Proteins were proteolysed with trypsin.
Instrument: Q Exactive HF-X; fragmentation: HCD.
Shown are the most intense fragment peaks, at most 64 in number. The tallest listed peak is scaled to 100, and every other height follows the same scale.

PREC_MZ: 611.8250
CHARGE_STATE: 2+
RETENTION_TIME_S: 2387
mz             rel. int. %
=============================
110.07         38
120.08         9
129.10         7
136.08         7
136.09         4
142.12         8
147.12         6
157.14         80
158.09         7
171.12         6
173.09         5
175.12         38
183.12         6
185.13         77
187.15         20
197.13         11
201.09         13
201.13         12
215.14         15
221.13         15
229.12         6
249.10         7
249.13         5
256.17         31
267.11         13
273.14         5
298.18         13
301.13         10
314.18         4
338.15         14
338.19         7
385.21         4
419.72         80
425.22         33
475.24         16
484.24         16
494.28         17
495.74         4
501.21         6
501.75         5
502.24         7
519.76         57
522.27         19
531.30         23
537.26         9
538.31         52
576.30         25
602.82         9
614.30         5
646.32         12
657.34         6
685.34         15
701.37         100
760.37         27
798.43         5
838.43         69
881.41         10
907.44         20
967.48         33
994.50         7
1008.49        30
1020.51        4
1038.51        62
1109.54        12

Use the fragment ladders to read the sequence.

The precursor appears at m/z 611.8250 with charge 2+; its neutral mass is 1221.635 Da.

y-ion ladder, read starting at the C-terminus, from H2O plus a proton (19.018):
y1 175.12: +156.10 = R
y2 338.19: +163.07 = Y
y3 425.22: +87.03 = S
y4 538.31: +113.09 = L/I
y5 701.37: +163.06 = Y
y6 838.43: +137.06 = H
y7 967.48: +129.05 = E
y8 1038.51: +71.03 = A
Intact peptide (MH+) less the final y ion: 184.13 = a gap (could be A + L/I, in either order)

The b series is read from the N-terminus and starts from a proton (1.007):
b2 185.13: +184.12 = a gap (could be A + L/I, in either order)
b3 256.17: +71.04 = A
b4 385.21: +129.04 = E
b5 522.27: +137.06 = H
b6 685.34: +163.07 = Y
b7 798.43: +113.09 = L/I
From: last b ion; to: whole peptide (MH+ - H2O); difference: 406.20 = an open gap

Result: <184.12>AEHYLSYR, incomplete where a mass is shown. L stands for leucine or isoleucine, which have the same mass.

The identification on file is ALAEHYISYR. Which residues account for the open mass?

184.12 = AL (calculated 184.121)
Calculated mass 1221.614 Da; observed 1221.635 Da.

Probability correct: 0.99
Interpreted peaks: 110.07 [imm(H)] | 136.08 [imm(Y)] | 157.14 [a2] | 158.09 [y1-17] | 173.09 [internal-AE-28] | 175.12 [y1] | 183.12 [internal-IS-18] | 185.13 [b2] | 201.09 [internal-AE] | 201.13 [internal-IS] | 249.10 [internal-EH-18] | 256.17 [b3] | 267.11 [internal-EH] | 273.14 [internal-HY-28] | 301.13 [internal-HY] | 338.15 [internal-AEH] | 338.19 [y2] | 385.21 [b4] | 419.72 [y6^2] | 425.22 [y3] | 475.24 [y7-18^2] | 484.24 [y7^2] | 494.28 [a5] | 519.76 [y8^2] | 522.27 [b5] | 538.31 [y4] | 576.30 [y9^2] | 602.82 [p-18^2] | 657.34 [a6] | 685.34 [b6] | 701.37 [y5] | 798.43 [b7] | 838.43 [y6] | 967.48 [y7] | 1020.51 [y8-18] | 1038.51 [y8]